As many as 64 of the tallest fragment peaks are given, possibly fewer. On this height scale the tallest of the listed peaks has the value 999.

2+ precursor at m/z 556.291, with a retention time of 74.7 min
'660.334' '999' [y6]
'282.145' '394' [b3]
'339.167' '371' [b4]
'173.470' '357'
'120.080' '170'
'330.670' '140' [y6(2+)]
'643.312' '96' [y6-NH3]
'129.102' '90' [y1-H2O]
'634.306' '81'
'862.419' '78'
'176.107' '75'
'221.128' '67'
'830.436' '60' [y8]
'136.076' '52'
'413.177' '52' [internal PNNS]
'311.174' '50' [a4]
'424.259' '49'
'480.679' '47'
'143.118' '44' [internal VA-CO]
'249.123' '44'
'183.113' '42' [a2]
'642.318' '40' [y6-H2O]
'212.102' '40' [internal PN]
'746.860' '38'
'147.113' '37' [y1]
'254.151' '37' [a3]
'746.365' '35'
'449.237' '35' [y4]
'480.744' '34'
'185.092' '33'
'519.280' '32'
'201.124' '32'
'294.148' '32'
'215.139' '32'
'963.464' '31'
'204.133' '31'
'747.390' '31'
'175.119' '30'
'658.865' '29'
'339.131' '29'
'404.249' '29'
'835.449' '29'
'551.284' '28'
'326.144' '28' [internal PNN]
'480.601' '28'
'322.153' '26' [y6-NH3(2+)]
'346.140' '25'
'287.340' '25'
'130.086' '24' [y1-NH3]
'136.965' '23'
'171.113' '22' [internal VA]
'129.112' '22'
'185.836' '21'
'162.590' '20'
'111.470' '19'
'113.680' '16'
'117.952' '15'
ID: [Gln->pyro-Glu]-QVAGLPNNSTK
Assignment confidence: very strong, 99%
Chemical formula: C47H78N14O17; Theoretical neutral mass: 1110.5669 Da; Precursor neutral mass: 1110.567 Da; Order taken from the database: Q1-A3, P6-N7, N8-T10

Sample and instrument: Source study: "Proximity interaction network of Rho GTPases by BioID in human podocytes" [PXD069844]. Derived from Homo sapiens. Sample conditions: material: immortalized podocytes, streptavidin pulldown; treatment: BioID bait Rac1; genotype: nucleotide-free mutant. The protein sample was treated with trypsin for digestion. Source instrument: Orbitrap Fusion.